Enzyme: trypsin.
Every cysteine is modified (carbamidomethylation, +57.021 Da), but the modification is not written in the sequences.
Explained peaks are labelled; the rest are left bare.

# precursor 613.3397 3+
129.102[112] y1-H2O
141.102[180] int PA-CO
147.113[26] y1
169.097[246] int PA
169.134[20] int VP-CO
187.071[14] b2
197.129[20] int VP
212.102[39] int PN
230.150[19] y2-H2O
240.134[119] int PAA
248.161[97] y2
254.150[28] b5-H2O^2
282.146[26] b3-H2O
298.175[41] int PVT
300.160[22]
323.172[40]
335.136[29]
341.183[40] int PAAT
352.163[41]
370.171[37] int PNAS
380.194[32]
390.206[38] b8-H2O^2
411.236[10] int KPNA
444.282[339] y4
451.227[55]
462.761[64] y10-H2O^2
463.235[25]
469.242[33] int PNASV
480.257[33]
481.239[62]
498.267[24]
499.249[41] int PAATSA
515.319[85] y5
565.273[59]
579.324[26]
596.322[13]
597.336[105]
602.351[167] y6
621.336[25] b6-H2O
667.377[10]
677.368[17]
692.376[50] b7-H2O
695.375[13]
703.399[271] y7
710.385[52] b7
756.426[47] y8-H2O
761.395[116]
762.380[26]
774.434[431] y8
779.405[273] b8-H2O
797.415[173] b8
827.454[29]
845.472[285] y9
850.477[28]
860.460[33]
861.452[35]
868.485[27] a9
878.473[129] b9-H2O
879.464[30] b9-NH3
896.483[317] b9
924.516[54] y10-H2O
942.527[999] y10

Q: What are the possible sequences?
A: EGIKPNASVPAATSAPVTK
Estimated probability: 99%
Competing matches: nothing close

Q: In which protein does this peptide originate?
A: Histidine biosynthesis trifunctional protein (SMACR_02870, A0A8S8ZWA6), residues 401 to 419.